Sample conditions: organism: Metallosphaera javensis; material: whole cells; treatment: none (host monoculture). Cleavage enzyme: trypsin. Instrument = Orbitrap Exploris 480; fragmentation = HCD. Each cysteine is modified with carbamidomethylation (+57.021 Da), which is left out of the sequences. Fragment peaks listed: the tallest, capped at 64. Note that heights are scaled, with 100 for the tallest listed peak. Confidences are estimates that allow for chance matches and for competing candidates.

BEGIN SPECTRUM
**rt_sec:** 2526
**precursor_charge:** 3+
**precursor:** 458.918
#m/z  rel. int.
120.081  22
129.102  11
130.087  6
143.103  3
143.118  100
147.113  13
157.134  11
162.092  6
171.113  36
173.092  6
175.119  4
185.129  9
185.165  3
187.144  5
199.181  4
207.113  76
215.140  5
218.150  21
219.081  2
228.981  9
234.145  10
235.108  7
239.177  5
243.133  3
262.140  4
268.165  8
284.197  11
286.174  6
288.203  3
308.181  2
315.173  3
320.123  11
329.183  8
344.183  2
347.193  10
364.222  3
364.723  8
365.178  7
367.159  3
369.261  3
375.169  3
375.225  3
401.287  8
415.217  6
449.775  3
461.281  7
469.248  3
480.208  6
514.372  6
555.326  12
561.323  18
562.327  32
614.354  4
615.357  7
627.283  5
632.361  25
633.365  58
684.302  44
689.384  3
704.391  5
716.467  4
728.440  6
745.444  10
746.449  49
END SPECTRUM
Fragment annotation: 129.102 [y1-H2O]; 130.087 [y1-NH3]; 147.113 [y1]; 262.140 [y2]; 369.261 [b3]; 375.225 [y3]; 555.326 [b5]; 689.384 [y6]
ID: RIVADMNSLLDK, probability 90%
Molecular formula: C58H103N17O19S
Intensity explained: 7%
Neutral mass: 1373.732 Da
Residues whose order the peaks leave open: R1-V3, A4-D5, N7-L9